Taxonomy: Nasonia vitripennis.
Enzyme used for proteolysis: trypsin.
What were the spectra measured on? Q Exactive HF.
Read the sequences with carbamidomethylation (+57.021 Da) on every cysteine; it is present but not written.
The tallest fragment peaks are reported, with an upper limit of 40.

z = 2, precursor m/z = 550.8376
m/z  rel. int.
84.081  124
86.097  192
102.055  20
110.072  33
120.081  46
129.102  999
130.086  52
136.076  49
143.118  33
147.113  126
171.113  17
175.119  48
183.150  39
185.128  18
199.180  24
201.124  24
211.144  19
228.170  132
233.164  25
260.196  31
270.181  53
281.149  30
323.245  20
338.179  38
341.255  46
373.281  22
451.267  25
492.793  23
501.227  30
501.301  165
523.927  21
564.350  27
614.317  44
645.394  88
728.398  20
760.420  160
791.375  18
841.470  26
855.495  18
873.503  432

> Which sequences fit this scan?
VKLDGSQLIK 99%

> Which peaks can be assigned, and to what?
imm. K-NH3 = 84.081 | imm. L/I = 86.097 | y1-H2O = 129.102 | y1-NH3 = 130.086 | y1 = 147.113 | b2-NH3 = 211.144 | b2 = 228.170 | y2 = 260.196 | b3-H2O = 323.245 | b3 = 341.255 | y3 = 373.281 | y9-NH3++ = 492.793 | y9++ = 501.301 | y6 = 645.394 | b7 = 728.398 | y7 = 760.420 | b8 = 841.470 | y8-H2O = 855.495 | y8 = 873.503

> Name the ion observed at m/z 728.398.
m/z 728.398 corresponds to b7, i.e. the first 7 residues (VKLDGSQ), charge 1+.

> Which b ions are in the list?
b2, b3, b7 and b8.